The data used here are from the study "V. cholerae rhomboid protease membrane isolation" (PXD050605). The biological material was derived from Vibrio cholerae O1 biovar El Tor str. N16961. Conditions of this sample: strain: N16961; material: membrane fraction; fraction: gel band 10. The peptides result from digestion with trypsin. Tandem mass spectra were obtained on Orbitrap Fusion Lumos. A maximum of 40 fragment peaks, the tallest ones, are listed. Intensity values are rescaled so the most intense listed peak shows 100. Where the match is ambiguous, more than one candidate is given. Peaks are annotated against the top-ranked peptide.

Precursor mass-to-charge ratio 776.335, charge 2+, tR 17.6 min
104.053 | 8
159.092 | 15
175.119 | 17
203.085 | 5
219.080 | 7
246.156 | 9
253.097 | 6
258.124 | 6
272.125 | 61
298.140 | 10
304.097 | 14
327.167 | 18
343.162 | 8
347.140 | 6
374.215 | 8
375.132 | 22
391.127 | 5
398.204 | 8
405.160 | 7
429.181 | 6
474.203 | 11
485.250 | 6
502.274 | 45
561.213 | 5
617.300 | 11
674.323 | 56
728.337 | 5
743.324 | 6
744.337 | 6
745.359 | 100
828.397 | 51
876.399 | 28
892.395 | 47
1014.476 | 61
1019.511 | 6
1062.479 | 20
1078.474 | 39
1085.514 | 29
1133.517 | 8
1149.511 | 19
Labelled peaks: 104.053 imm M, 159.092 imm W, 175.119 y1, 203.085 internal MA, 219.080 internal M[Oxidation]A, 246.156 y2, 258.124 internal AW, 272.125 b3, 304.097 internal GDM, 374.215 y3, 375.132 internal GDMA, 391.127 internal M[Oxidation]AGD, 405.160 internal AWM[Oxidation], 474.203 b5, 485.250 y4-NH3, 502.274 y4, 617.300 y5, 674.323 y6, 728.337 y7-NH3, 743.324 b7-CH4SO, 744.337 p-CH4SO^2, 745.359 y7, 828.397 y8-CH4SO, 892.395 y8, 1014.476 y9-CH4SO, 1078.474 y9, 1085.514 y10-CH4SO, 1149.511 y10
Best match: VGDMAWM[Oxidation]AGDQQAR
Confidence: confident
Mods: oxidation on M7
Chemical formula: C63H98N20O22S2
Intensity explained: 84%
Protein match: Pyruvate dehydrogenase E1 component (VC_2414, Q9KPF4)
Measured neutral mass: 1550.655 Da